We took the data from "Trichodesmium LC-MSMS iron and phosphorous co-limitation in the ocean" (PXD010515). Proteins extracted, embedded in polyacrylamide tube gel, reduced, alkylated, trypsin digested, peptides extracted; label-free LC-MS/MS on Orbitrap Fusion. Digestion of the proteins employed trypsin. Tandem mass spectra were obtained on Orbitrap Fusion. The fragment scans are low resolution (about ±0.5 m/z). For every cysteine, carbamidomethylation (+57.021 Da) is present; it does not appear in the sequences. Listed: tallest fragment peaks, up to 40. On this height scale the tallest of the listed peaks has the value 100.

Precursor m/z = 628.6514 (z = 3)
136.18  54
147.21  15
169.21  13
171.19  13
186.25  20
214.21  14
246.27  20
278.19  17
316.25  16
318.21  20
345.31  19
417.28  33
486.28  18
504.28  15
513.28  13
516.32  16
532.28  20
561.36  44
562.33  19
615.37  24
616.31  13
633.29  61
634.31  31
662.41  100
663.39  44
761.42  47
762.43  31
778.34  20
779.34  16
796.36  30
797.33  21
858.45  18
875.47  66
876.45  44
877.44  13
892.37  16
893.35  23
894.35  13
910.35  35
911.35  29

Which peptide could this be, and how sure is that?
#1 TPASFEYNVNVTSEVVK (prob. 99%)

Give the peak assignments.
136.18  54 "imm Y"
147.21  15 "y(1)"
169.21  13 "?"
171.19  13 "a(2)"
186.25  20 "?"
214.21  14 "?"
246.27  20 "y(2)"
278.19  17 "?"
316.25  16 "?"
318.21  20 "?"
345.31  19 "y(3)"
417.28  33 "?"
486.28  18 "b(5)-H2O"
504.28  15 "b(5)"
513.28  13 "?"
516.32  16 "?"
532.28  20 "?"
561.36  44 "y(5)"
562.33  19 "?"
615.37  24 "b(6)-H2O"
616.31  13 "b(6)-H2O 13C"
633.29  61 "b(6)"
634.31  31 "b(6) 13C"
662.41  100 "y(6)"
663.39  44 "y(6) 13C"
761.42  47 "y(7)"
762.43  31 "?"
778.34  20 "b(7)-H2O"
779.34  16 "?"
796.36  30 "b(7)"
797.33  21 "?"
858.45  18 "y(8)-NH3"
875.47  66 "y(8)"
876.45  44 "y(8) 13C"
877.44  13 "?"
892.37  16 "b(8)-H2O or y(16)++"
893.35  23 "b(8)-NH3"
894.35  13 "b(8)-NH3 13C"
910.35  35 "b(8)"
911.35  29 "?"

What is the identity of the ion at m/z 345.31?
m/z 345.31 is y(3): the last 3 residues (VVK), charge 1+.

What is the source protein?
Fructose-1,6-bisphosphate aldolase (Tery_4099, Q10XB7), residues 114 to 130.